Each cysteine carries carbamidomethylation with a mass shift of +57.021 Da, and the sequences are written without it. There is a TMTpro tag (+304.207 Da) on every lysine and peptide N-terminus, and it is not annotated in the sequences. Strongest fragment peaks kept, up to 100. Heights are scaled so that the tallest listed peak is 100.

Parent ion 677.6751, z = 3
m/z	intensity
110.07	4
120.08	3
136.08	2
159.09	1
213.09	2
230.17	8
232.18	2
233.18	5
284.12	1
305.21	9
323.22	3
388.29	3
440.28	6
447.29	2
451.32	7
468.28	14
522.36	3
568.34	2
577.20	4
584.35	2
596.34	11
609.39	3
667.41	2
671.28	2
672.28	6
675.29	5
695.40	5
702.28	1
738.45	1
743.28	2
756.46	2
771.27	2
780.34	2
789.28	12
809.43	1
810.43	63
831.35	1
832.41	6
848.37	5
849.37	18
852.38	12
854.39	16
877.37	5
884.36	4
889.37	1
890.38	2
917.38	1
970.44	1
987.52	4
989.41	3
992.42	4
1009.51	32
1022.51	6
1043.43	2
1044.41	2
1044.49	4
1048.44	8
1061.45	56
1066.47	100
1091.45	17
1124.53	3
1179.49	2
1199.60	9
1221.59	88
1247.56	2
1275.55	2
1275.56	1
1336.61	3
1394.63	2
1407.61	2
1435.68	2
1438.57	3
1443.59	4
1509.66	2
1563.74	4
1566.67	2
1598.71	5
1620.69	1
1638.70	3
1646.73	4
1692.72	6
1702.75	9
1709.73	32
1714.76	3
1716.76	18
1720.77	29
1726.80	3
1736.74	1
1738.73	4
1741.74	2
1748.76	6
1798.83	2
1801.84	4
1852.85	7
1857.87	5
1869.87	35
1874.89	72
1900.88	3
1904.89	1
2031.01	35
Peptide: YQVDPDACFSAK plus a sodium ion in place of a proton (+21.982 Da), site not determined
Estimated probability: 0.90
Species: Rattus norvegicus
Fragment assignments: 1221.59: y8, 810.43: b4, 2031.01: p, 468.28: b1, 596.34: b2, 305.21: intact tag, 451.32: y1, 440.28: a1, 695.40: b3, 1044.49: b6, 987.52: y6, 1563.74: y11, 609.39: y3, 120.08: imm. F, 522.36: y2, 1124.53: y7, 1336.61: y9, 1435.68: y10, 756.46: y4, 667.41: a3, 1247.56: a8, 136.08: imm. Y, 1509.66: b10, 568.34: a2, 1275.56: b8, 738.45: y4-H2O

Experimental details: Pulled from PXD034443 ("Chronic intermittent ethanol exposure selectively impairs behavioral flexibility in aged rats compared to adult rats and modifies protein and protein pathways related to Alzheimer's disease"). Derived from Rattus norvegicus. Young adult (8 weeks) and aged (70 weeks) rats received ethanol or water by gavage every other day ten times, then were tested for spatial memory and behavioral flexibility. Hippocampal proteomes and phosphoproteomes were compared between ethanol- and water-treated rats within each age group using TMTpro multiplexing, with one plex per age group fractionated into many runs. Cleavage enzyme: trypsin. Run on Q Exactive HF.